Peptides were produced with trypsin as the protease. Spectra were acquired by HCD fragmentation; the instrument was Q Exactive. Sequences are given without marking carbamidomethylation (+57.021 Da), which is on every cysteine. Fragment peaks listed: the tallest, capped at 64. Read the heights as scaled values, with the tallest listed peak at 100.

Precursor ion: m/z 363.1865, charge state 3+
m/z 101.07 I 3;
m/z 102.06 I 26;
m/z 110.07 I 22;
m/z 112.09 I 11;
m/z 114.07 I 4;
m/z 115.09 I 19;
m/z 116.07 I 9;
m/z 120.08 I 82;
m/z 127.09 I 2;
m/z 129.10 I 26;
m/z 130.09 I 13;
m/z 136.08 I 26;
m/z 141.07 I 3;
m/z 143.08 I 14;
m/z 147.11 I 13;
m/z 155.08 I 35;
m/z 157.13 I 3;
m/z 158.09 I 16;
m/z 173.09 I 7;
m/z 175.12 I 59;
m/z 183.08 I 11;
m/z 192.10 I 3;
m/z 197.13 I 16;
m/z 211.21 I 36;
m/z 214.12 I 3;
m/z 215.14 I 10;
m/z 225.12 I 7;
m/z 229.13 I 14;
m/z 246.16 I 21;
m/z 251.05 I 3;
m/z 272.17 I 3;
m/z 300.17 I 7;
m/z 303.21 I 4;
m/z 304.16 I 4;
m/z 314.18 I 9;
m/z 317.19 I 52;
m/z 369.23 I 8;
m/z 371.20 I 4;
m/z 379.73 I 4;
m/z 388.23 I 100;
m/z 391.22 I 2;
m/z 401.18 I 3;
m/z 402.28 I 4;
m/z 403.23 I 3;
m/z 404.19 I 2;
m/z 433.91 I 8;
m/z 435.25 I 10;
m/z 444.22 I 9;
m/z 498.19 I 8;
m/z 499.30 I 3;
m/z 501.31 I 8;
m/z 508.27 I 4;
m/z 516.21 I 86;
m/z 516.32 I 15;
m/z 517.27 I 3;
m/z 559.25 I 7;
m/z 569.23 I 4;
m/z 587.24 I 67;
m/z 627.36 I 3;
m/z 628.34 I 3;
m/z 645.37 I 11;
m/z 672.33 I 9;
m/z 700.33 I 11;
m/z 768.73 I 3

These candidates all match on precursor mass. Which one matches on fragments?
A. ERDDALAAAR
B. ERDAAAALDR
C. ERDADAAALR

A

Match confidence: highly likely
Identified fragments: [(388.23, "y4+"), (516.21, "b4+"), (587.24, "b5+"), (175.12, "y1+"), (317.19, "y3+"), (102.06, "a1+"), (246.16, "y2+"), (115.09, "AA-CO internal"), (158.09, "y1-NH3+"), (229.13, "y2-NH3+"), (143.08, "AA internal"), (112.09, "immonium R-NH3"), (700.33, "b6+"), (672.33, "a6+"), (498.19, "b4-H2O+"), (501.31, "y5+"), (300.17, "y3-NH3+"), (559.25, "a5+"), (371.20, "y4-NH3+"), (569.23, "b5-H2O+"), (401.18, "b3+"), (214.12, "AAA internal")]